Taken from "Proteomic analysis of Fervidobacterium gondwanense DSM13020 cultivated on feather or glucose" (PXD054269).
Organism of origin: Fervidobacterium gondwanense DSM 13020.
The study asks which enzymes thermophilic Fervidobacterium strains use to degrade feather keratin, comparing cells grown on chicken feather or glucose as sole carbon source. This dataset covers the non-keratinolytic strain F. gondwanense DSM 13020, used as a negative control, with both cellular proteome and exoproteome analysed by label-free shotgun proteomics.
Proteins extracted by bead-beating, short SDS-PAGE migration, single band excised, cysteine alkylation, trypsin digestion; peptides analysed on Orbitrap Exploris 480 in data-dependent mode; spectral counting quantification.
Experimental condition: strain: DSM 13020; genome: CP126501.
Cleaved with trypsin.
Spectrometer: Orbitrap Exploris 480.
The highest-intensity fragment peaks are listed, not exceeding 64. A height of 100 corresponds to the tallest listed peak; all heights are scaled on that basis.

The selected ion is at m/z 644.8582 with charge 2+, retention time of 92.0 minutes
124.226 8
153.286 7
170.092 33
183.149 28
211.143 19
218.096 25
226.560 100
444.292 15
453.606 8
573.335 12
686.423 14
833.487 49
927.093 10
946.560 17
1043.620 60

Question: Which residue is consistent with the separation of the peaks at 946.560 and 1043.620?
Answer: The separation is 97.060, consistent with proline (P) at residue mass 97.053.

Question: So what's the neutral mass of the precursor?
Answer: A neutral mass of 1287.702 Da follows from (m/z − 1.00728) × 2.

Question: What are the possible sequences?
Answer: NMPLFLEGIVR (prob. 0.99)

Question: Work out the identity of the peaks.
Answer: 1043.620 = y9, 833.487 = y7, 183.149 = int. PL-CO, 218.096 = a2, 211.143 = int. PL, 946.560 = y8, 444.292 = y4, 686.423 = y6, 573.335 = y5

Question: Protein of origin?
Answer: Cellobiose phosphorylase (SAMN02745226_00450, A0A1M7S434), residues 815 to 825.

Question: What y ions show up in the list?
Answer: y4, y5, y6, y7, y8 and y9.

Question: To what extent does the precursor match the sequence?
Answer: The calculated m/z is 644.8577, so the error is +0.7 ppm.